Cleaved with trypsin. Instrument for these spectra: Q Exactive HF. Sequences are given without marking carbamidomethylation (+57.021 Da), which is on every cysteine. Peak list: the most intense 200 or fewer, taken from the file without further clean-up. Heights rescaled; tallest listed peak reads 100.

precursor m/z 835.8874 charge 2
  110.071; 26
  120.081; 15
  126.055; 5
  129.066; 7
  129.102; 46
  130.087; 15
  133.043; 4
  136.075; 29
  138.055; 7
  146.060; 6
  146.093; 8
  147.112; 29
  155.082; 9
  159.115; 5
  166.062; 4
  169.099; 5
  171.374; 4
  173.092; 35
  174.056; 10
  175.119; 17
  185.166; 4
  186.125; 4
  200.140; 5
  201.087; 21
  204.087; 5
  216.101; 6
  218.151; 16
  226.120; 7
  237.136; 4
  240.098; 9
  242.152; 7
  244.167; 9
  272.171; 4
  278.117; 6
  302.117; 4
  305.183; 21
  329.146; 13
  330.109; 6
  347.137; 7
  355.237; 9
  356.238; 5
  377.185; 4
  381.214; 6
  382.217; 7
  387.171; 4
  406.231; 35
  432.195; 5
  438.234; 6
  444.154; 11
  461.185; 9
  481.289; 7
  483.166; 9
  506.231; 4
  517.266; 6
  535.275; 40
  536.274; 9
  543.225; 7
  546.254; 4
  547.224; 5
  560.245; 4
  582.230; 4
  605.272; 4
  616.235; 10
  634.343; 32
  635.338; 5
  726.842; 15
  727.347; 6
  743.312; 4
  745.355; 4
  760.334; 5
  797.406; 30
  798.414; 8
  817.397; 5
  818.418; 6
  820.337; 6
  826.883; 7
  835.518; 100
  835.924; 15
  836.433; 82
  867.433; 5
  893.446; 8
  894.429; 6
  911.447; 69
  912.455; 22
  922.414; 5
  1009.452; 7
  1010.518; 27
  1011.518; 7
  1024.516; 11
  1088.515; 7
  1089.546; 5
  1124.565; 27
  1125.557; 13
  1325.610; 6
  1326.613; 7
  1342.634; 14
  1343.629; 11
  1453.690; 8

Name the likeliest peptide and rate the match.
AEQW(diox)NVNYVETSAK
Conf.: probable, 90%

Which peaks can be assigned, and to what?
y1 (147.112); y2 (218.151); y3 (305.183); y4 (406.231); y5 (535.275); y6 (634.343); y7 (797.406); y8 (911.447); y9 (1010.518); y10 (1124.565); y11 (1342.634); b2 (201.087); b3 (329.146); b6 (760.334); y1-H2O (129.102); y1-NH3 (130.087); y2-H2O (200.140); y5-H2O (517.266); y8-H2O (893.446); y8-NH3 (894.429); y11-NH3 (1325.610); y12-H2O^2 (726.842); a2 (173.092); p-H2O^2 (826.883); int NY (278.117); int QW(diox) (347.137); int VNY (377.185); int QW(diox)NV (560.245); immonium Y (136.075); y5 13C (536.274); y12-H2O^2 13C (727.347); y7 13C (798.414); y8 13C (912.455); y9 13C (1011.518); y11-NH3 13C (1326.613); y11 13C (1343.629)

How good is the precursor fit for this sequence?
Compared with the calculated m/z (835.8865), the error amounts to +1.1 ppm.

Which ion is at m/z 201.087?
The peak at m/z 201.087 is the ion b2, which here means the first 2 residues (AE), charge 1+.